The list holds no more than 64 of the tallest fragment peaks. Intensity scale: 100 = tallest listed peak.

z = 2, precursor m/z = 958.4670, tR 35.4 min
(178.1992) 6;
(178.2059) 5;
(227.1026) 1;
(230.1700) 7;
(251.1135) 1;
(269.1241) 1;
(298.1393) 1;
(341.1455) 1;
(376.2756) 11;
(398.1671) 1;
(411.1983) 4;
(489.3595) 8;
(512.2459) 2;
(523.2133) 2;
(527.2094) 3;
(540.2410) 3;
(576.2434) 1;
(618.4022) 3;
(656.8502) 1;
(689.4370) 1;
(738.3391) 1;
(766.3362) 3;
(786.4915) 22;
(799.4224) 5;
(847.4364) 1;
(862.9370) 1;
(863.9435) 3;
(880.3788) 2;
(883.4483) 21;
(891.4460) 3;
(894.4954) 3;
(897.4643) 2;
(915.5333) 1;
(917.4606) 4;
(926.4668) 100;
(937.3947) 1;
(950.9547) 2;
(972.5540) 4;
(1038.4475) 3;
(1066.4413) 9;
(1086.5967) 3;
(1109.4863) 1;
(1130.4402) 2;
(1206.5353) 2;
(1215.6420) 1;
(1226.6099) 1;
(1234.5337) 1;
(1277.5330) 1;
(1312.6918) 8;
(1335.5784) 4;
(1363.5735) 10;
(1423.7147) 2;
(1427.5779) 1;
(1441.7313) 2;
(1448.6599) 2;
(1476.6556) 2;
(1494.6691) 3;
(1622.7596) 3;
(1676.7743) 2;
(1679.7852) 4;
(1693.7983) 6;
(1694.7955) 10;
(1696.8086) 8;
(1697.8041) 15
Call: (ac)-M(ox)EREPENGEPAEIK(tmt), probability 0.99
Modified residues: acetylation on the N-terminus, oxidation on M1 and a TMT 6/10/11-plex tag on K14
Elemental formula: C77[13C]4H131N20[15N]O30S
Calculated mass: 1914.9196 Da
Intensity explained: 66%
From protein: Spartin (Spart, Q8R1X6)
Taxon: Mus musculus
Precursor neutral mass: 1914.919 Da
Order not shown by the fragments: none
Fragment assignments: 376.2756 (y1), 489.3595 (y2), 618.4022 (y3), 689.4370 (y4), 786.4915 (y5), 915.5333 (y6), 972.5540 (y7), 1086.5967 (y8), 1215.6420 (y9), 1312.6918 (y10), 656.8502 (y10(2+)), 1441.7313 (y11), 799.4224 (y12(2+)), 863.9435 (y13(2+)), 1130.4402 (b9), 1427.5779 (b12), 1423.7147 (y11-H2O), 411.1983 (b3-CH4SO), 540.2410 (b4-CH4SO), 766.3362 (b6-CH4SO), 880.3788 (b7-CH4SO), 937.3947 (b8-CH4SO), 1066.4413 (b9-CH4SO), 1234.5337 (b11-CH4SO), 1363.5735 (b12-CH4SO), 1476.6556 (b13-CH4SO), 926.4668 (precursor-CH4SO(2+)), 298.1393 (internal-EPA), 341.1455 (internal-PEN), 398.1671 (internal-PENG), 512.2459 (internal-EREP), 527.2094 (internal-PENGE), 230.1700 (tag ion)

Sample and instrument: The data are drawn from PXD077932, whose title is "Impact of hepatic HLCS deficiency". The material is from Mus musculus. Conditions of this sample: run type: fraction series; material: liver; genotype: Hlcs floxed; time: 24 h fasted; tmt mix: eGFP-injected control and iCre-injected Hlcs liver knockout; fraction: 23. Digest: trypsin. These are HCD spectra acquired on Orbitrap Fusion Lumos.